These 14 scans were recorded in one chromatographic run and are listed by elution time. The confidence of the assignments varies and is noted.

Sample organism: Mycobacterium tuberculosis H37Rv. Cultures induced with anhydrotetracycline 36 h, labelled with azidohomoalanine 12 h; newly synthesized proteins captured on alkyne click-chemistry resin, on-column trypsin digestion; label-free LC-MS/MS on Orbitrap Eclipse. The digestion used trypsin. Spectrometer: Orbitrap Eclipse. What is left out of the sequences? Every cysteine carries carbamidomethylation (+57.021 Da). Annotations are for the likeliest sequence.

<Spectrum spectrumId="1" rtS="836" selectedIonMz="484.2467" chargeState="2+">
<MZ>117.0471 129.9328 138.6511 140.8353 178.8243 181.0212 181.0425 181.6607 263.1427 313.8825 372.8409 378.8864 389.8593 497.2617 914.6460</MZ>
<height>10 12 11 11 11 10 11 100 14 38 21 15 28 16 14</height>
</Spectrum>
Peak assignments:
497.2617  y5
263.1427  b2 +VY
Suggested sequence: VYAHHGGAR - 70%; or other - 30%
Observed mass: 966.479 Da

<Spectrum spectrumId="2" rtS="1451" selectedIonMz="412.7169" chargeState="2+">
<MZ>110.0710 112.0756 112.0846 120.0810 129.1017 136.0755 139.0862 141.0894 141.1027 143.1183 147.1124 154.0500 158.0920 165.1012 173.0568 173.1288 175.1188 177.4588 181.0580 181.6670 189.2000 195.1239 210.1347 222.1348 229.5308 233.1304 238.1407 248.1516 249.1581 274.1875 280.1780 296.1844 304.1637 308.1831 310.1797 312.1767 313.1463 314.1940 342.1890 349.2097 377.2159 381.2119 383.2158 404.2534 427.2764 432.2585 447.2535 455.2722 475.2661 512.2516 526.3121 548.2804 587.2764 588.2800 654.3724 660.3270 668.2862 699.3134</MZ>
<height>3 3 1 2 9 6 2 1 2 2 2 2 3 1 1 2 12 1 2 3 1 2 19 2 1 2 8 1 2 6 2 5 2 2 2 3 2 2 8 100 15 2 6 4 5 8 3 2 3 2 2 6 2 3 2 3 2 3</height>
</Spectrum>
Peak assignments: -
Suggested sequence: none found
Observed mass: 823.419 Da

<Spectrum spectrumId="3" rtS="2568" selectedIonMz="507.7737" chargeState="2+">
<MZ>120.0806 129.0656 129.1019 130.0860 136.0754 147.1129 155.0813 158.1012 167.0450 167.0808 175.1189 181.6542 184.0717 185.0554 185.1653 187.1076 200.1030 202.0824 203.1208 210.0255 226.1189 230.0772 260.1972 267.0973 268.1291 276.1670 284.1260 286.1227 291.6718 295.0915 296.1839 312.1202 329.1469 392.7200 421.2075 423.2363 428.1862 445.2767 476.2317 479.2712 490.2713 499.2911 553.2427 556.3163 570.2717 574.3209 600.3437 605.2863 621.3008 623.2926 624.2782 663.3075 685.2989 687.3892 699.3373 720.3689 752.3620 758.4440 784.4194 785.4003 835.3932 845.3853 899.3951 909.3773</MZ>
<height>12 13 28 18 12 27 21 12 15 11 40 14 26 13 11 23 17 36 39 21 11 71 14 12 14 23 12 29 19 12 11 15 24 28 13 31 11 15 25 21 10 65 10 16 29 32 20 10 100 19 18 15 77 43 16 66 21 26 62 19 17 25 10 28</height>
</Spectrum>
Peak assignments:
175.1189  y1 +R
499.2911  y5
600.3437  y6 +T
687.3892  y7 +S
784.4194  y8 +P
392.7200  y8++
291.6718  y6-H2O++
203.1208  a2
Suggested sequence: MVPSTPVAGR - 85%; or other - 15%
Modifications: none
Intensity explained: 20%
Observed mass: 1013.533 Da
Likely co-fragmented peptide: NDVDM(+15.99)FTR (2+, m/z 507.22): b2 230.0772, y2 276.1670, b3 329.1469, y3 423.2363, y4 570.2717, y5 685.2989, y7 899.3951

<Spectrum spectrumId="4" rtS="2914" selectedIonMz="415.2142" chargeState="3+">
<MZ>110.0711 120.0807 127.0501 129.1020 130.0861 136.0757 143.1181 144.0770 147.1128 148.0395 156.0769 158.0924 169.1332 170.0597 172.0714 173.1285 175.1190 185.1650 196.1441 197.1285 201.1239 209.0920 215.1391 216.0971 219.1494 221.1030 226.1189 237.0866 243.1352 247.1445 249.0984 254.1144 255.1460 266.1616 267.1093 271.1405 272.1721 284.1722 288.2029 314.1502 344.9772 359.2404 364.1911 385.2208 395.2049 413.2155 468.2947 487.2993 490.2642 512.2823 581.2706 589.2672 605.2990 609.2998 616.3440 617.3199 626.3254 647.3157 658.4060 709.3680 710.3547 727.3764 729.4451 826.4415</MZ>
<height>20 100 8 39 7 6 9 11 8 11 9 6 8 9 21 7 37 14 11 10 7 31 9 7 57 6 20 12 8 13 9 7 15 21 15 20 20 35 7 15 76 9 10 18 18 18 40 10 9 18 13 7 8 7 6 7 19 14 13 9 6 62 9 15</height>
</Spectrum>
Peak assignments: -
Suggested sequence: unidentified
Observed mass: 1242.621 Da
A peptide near this m/z would explain some peaks: NGVFVTNVEHK (3+, m/z 415.22): y1 147.1128, b2 172.0714, b3 271.1405, y2 284.1722, y3 413.2155, y4 512.2823, y5 626.3254, y6 727.3764, y7 826.4415

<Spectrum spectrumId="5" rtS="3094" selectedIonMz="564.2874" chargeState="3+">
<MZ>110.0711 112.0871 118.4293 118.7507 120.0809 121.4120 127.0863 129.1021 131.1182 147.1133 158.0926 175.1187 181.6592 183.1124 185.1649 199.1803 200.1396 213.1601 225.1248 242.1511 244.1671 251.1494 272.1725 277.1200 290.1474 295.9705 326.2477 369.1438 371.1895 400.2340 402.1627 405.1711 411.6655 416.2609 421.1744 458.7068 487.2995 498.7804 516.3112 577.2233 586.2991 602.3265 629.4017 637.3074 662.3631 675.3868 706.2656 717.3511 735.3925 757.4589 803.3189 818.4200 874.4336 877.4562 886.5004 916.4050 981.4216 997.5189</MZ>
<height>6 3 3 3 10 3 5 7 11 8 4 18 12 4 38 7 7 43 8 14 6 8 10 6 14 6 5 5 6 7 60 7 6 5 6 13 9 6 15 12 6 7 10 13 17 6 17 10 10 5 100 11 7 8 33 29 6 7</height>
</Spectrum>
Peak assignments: -
Suggested sequence: unidentified
Observed mass: 1689.840 Da
A peptide near this m/z would explain some peaks: IVLPEGDDDR (2+, m/z 564.78): y1 175.1187, b2 213.1601, y2 290.1474, y3 405.1711, y5 577.2233, y6 706.2656, y7 803.3189, y8 916.4050

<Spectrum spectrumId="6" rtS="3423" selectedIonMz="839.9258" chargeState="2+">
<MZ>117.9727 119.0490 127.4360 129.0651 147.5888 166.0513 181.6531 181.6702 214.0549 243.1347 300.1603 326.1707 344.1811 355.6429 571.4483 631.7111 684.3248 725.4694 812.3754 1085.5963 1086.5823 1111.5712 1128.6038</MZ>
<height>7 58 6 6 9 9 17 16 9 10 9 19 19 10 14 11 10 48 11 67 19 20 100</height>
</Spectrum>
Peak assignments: -
Suggested sequence: unknown
Observed mass: 1677.837 Da

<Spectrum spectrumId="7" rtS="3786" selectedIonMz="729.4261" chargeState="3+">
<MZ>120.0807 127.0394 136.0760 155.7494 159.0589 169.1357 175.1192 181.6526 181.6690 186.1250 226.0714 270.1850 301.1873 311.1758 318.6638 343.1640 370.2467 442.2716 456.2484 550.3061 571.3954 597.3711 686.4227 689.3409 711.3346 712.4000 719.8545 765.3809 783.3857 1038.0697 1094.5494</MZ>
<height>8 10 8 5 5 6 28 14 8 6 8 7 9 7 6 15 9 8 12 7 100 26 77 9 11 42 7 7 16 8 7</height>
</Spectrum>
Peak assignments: -
Suggested sequence: none found
Observed mass: 2185.256 Da

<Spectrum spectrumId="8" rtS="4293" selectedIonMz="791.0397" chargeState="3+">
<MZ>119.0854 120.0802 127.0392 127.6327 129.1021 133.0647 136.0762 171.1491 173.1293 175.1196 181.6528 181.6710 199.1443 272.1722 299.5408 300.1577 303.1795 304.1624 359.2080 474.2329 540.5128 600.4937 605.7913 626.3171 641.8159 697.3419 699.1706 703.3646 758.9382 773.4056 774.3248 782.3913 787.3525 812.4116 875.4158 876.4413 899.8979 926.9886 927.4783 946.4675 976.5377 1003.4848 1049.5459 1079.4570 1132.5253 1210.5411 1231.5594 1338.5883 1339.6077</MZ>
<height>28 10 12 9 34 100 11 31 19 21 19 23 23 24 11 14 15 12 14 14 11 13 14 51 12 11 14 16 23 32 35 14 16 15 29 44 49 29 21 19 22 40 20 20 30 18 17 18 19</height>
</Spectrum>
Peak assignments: -
Suggested sequence: none found
Observed mass: 2370.097 Da

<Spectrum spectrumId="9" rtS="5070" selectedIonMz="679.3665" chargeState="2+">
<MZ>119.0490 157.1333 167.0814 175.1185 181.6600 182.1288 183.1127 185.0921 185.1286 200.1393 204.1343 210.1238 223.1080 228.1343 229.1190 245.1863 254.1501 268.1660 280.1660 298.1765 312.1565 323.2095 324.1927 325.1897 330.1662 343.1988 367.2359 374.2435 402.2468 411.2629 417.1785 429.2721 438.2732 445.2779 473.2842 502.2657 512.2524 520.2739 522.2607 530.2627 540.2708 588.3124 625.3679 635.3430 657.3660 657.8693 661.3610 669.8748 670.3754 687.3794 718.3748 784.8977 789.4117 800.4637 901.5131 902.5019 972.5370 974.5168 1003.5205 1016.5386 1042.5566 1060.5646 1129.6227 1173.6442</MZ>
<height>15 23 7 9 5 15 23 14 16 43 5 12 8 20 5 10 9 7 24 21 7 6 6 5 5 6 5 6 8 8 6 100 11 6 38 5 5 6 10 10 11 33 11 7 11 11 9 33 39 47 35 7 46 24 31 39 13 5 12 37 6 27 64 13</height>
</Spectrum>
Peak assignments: -
Suggested sequence: unassigned
Observed mass: 1356.718 Da
A peptide near this m/z would explain some peaks: QVLDTLVDAGVAR (2+, m/z 678.88): y1 175.1185, b2 228.1343, y4 402.2468, y5 473.2842, y6 588.3124, b6 670.3754, y7 687.3794, y8 800.4637, y9 901.5131, y10 1016.5386, y11 1129.6227

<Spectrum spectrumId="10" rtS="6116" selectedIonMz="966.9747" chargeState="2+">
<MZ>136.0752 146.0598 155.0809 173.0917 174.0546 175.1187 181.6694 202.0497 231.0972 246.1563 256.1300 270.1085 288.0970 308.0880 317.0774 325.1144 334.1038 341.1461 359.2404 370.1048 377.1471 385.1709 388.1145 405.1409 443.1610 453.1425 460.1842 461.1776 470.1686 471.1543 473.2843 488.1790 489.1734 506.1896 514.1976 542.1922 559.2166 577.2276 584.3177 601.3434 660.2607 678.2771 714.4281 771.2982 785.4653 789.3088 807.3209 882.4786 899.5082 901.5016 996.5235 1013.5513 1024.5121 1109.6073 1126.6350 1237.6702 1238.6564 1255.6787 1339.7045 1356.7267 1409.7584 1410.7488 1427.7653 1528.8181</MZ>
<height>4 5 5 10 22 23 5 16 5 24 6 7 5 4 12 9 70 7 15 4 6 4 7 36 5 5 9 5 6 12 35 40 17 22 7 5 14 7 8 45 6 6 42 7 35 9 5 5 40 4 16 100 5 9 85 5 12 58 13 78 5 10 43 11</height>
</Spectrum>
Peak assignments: -
Suggested sequence: no peptide assigned
Observed mass: 1931.935 Da

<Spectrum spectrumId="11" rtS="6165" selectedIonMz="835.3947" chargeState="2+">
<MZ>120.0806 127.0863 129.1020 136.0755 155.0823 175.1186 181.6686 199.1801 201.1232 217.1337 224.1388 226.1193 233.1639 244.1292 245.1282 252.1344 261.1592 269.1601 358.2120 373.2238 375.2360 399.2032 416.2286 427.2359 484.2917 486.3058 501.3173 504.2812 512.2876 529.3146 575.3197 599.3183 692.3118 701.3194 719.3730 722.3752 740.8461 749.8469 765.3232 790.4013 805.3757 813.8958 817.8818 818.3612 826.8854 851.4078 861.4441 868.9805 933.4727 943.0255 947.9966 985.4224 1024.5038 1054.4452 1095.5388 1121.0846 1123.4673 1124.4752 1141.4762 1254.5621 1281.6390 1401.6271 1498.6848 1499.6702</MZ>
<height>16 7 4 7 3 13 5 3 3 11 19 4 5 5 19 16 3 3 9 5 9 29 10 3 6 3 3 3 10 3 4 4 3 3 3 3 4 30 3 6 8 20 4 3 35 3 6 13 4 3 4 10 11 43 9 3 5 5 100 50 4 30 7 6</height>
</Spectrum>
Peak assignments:
175.1186  y1 +R
719.3730  y6
790.4013  y7 +A
861.4441  y8 +A
1024.5038  y9 +Y
1095.5388  y10 +A
1281.6390  y11 +W
740.8461  y13-NH3++
155.0823  b2-H2O
826.8854  p-NH3++
136.0755  imm(Y)
Suggested sequence: TATDWAYAAGWMAVR - 80%; or other - 20%
Observed mass: 1668.775 Da

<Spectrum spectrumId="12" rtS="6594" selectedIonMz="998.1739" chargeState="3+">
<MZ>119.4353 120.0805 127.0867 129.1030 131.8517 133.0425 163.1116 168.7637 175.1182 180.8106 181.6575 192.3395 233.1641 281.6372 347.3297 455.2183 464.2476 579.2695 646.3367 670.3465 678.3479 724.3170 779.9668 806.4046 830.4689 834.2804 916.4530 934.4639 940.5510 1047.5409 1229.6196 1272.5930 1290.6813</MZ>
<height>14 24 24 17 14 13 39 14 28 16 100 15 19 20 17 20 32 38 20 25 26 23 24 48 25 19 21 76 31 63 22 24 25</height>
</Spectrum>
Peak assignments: -
Suggested sequence: none found
Observed mass: 2991.500 Da

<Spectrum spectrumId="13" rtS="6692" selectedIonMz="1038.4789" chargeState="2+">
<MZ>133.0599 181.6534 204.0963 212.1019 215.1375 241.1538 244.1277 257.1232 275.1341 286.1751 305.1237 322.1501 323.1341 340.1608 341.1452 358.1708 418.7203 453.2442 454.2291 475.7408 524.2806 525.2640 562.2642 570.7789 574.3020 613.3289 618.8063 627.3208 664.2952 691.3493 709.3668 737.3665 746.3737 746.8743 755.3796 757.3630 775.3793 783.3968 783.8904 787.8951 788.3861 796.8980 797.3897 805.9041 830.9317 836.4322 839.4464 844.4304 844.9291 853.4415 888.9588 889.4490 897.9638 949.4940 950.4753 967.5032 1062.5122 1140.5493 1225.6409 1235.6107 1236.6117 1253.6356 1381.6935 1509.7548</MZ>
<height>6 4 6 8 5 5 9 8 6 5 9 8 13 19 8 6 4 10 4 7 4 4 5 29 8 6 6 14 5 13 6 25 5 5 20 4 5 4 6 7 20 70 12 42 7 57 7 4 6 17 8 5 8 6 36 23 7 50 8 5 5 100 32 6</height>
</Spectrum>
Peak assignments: -
Suggested sequence: no peptide assigned
Observed mass: 2074.943 Da

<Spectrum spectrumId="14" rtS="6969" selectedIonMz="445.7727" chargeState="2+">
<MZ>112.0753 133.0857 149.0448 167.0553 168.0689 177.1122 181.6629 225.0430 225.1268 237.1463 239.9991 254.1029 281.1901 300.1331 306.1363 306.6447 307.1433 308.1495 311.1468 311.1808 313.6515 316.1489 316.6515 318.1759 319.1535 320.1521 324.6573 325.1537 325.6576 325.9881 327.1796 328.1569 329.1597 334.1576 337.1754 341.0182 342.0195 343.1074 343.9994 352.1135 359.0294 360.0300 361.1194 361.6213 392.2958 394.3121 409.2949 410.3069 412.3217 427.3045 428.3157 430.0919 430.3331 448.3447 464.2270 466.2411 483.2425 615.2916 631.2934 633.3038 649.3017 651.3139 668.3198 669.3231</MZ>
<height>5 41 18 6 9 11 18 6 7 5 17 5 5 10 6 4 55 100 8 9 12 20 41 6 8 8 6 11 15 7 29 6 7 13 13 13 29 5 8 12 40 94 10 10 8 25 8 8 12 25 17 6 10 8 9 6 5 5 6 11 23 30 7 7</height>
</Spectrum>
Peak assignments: -
Suggested sequence: unidentified
Observed mass: 889.531 Da